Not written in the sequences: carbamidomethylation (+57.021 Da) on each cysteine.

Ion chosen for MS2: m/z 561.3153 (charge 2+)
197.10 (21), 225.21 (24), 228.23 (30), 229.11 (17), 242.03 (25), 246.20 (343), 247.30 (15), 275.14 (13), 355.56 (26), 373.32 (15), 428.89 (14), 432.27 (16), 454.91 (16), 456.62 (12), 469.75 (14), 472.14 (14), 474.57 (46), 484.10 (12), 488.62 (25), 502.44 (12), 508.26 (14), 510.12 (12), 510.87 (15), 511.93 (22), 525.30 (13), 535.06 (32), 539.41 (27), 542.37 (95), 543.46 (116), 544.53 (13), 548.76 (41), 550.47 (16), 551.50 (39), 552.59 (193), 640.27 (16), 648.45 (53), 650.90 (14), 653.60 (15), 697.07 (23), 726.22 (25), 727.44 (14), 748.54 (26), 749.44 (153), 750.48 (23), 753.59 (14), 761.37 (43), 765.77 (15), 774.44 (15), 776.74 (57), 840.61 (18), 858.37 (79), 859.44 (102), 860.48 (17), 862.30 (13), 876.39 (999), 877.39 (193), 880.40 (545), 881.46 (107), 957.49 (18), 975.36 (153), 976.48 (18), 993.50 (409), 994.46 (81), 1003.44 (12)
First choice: KIMTSTVDVK (99%)
Modified residues: none
Molecular formula: C48H88N12O16S
Error: -0.1 ppm
Bonds covered: 7 of 9
Annotation:
197.10 21 n/a
225.21 24 b_2-NH3
228.23 30 y_2-H2O
229.11 17 n/a
242.03 25 b_2
246.20 343 y_2
247.30 15 n/a
275.14 13 n/a
355.56 26 n/a
373.32 15 n/a
428.89 14 n/a
432.27 16 n/a
454.91 16 n/a
456.62 12 n/a
469.75 14 n/a
472.14 14 n/a
474.57 46 n/a
484.10 12 n/a
488.62 25 n/a
502.44 12 n/a
508.26 14 n/a
510.12 12 n/a
510.87 15 n/a
511.93 22 n/a
525.30 13 n/a
535.06 32 n/a
539.41 27 n/a
542.37 95 n/a
543.46 116 n/a
544.53 13 n/a
548.76 41 n/a
550.47 16 n/a
551.50 39 n/a
552.59 193 prec-H2O^2
640.27 16 n/a
648.45 53 y_6
650.90 14 n/a
653.60 15 n/a
697.07 23 n/a
726.22 25 n/a
727.44 14 n/a
748.54 26 n/a
749.44 153 y_7
750.48 23 y_7 M+1
753.59 14 n/a
761.37 43 b_7
765.77 15 n/a
774.44 15 n/a
776.74 57 n/a
840.61 18 n/a
858.37 79 b_8-H2O
859.44 102 b_8-NH3
860.48 17 b_8-NH3 M+1
862.30 13 n/a
876.39 999 b_8
877.39 193 b_8 M+1
880.40 545 y_8
881.46 107 y_8 M+1
957.49 18 n/a
975.36 153 b_9
976.48 18 n/a
993.50 409 y_9
994.46 81 y_9 M+1
1003.44 12 n/a

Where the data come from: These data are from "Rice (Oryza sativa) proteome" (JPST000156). Species sampled: Oryza sativa. Recorded for this sample: material: undifferentiated cultured cells; extract: tryptic digest. The digest was prepared with trypsin. Mass spectrometer: LTQ Orbitrap. Fragment tolerance: 0.5 m/z.